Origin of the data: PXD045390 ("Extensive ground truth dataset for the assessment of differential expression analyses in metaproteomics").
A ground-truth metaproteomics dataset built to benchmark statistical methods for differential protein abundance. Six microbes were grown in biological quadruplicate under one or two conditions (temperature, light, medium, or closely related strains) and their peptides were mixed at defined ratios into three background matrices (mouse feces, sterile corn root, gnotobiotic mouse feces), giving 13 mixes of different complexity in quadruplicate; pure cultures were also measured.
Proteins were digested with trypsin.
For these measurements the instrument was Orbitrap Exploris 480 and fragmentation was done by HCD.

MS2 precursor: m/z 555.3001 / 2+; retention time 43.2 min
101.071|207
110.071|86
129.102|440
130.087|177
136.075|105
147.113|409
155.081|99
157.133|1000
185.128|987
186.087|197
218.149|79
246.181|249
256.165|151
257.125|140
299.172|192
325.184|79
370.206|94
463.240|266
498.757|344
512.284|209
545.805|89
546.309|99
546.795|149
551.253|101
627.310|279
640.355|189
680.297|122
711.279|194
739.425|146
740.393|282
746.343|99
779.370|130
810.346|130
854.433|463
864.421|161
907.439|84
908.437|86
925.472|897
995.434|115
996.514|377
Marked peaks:
147.113,y1 +K
246.181,y2 +V
512.284,y4 +HE
627.310,y5 +D
740.393,y6 +L
854.433,y7 +N
925.472,y8 +A
463.240,y8++
996.514,y9 +A
498.757,y9++
185.128,b2 +LA
256.165,b3 +A
370.206,b4 +N
864.421,b8
129.102,y1-H2O
130.087,y1-NH3
157.133,a2
186.087,int AN
257.125,int AAN
110.071,Imm-H
Ranking:
1. LAANLDHEVK 0.99
Modifications: none | Chemical formula: C48H80N14O16 | Monoisotopic mass: 1108.5877 Da | Error: -1.8 ppm | Explained intensity: 74% | Backbone bonds with an ion: 8 of 9 | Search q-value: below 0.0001 | Residues whose order the peaks leave open: H7-E8
Probably co-isolated: IGQVC(cam)ADAM(ox)K, charge 2, m/z 554.76; its peaks: b3 299.172, y5 551.253, y6 711.279, y7 810.346, y9 995.434